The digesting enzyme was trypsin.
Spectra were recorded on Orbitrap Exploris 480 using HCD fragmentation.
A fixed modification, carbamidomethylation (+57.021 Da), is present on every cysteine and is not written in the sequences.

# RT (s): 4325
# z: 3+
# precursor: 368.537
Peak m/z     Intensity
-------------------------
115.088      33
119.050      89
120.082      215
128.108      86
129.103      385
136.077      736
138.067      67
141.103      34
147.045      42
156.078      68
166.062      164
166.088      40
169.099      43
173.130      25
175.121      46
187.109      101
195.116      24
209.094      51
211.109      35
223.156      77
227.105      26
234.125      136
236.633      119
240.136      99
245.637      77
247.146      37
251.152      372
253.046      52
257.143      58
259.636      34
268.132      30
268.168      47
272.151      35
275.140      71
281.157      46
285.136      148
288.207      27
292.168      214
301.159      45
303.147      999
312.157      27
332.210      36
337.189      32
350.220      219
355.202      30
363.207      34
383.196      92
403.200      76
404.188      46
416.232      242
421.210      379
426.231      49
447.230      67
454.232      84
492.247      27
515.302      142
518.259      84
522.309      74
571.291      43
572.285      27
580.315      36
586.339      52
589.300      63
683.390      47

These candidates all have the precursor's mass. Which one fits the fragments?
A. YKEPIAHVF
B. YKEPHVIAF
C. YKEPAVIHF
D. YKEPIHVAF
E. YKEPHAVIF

C
Series b and y, matched ions: 8 for A, 8 for B, 12 for C, 8 for D and 8 for E.

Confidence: 99%
Ions assigned: {"y1": 166.088, "y2": 303.147, "y3": 416.232, "y4": 515.302, "y5": 586.339, "y6": 683.390, "b2": 292.168, "b3": 421.210, "b3 2+": 211.109, "b4": 518.259, "b4 2+": 259.636, "b5": 589.300, "y2-H2O": 285.136, "b2-NH3": 275.140, "b3-H2O": 403.200, "b3-NH3": 404.188, "b5-H2O": 571.291, "int. PA-CO": 141.103, "int. PA": 169.099, "int. EP-H2O": 209.094, "int. IH-CO": 223.156, "int. EP": 227.105, "int. IH": 251.152, "int. PAV": 268.168, "int. KEP-H2O": 337.189, "int. VIH": 350.220, "int. KEP": 355.202, "immonium F": 120.082, "immonium Y": 136.077}